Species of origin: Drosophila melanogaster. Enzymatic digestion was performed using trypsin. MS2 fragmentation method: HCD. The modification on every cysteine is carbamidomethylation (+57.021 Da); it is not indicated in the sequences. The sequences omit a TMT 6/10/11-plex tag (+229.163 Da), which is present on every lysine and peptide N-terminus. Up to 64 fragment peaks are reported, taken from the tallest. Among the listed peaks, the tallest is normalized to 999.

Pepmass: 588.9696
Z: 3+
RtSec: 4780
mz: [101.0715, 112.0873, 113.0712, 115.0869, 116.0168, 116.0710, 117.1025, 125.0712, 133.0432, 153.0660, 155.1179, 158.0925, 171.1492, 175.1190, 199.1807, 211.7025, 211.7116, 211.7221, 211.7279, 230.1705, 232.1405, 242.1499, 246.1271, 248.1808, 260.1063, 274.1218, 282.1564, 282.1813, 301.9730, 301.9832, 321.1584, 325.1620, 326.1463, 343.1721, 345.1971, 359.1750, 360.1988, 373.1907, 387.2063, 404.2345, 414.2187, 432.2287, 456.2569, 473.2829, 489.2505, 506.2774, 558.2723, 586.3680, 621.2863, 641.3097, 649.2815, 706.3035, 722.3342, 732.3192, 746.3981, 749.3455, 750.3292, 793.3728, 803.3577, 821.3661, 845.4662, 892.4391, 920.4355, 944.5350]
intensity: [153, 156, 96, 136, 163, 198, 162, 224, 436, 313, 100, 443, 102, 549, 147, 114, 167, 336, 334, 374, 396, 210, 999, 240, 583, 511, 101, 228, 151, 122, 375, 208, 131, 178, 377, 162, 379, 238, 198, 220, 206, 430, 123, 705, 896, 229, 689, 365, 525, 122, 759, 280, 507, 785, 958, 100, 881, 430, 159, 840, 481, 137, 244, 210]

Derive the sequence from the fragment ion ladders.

Since the precursor at m/z 588.9696 has charge 3+, its neutral mass is 1763.887 Da.

y-ion ladder, read starting at the C-terminus, from H2O plus a proton (19.018):
y1 175.1190: +156.1012 = R
y2 232.1405: +57.0215 = G
y3 360.1988: +128.0583 = Q
y4 473.2829: +113.0841 = L/I
y5 586.3680: +113.0851 = L/I
y6 746.3981: +160.0301 = C(+57.02)
y7 845.4662: +99.0681 = V
y8 944.5350: +99.0688 = V
MH+ minus the last y ion: 820.36 = an unread stretch

Reading from the N-terminal end, the b series starts at a proton (1.007):
b1 345.1971: +344.1898 = D with the terminal +229.16
b2 432.2287: +87.0316 = S
b3 489.2505: +57.0218 = G
b4 649.2815: +160.0310 = C(+57.02)
b5 750.3292: +101.0477 = T
b6 821.3661: +71.0369 = A
b7 920.4355: +99.0694 = V

The matching peptide is DSGCTAVVCLLQGR; 1763.886 Da is its calculated mass. Caveat: nothing in these steps tells L from I.

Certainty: 99%
Labelled peaks:
ion	m/z
immonium Q	101.0715
immonium R-NH3	112.0873
immonium C(cam)	133.0432
y1-NH3	158.0925
y1	175.1190
cleaved tag	230.1705
y2	232.1405
int(LQ)	242.1499
int(CL-CO)	246.1271
int(VC)	260.1063
int(CL)	274.1218
y3-NH3	343.1721
b1	345.1971
int(VVC)	359.1750
y3	360.1988
int(VCL)	373.1907
int(CLL)	387.2063
a2	404.2345
b2-H2O	414.2187
b2	432.2287
y4-NH3	456.2569
y4	473.2829
b3	489.2505
y5	586.3680
a4	621.2863
b4	649.2815
a5	722.3342
b5-H2O	732.3192
y6	746.3981
b5	750.3292
a6	793.3728
b6-H2O	803.3577
b6	821.3661
y7	845.4662
a7	892.4391
b7	920.4355
y8	944.5350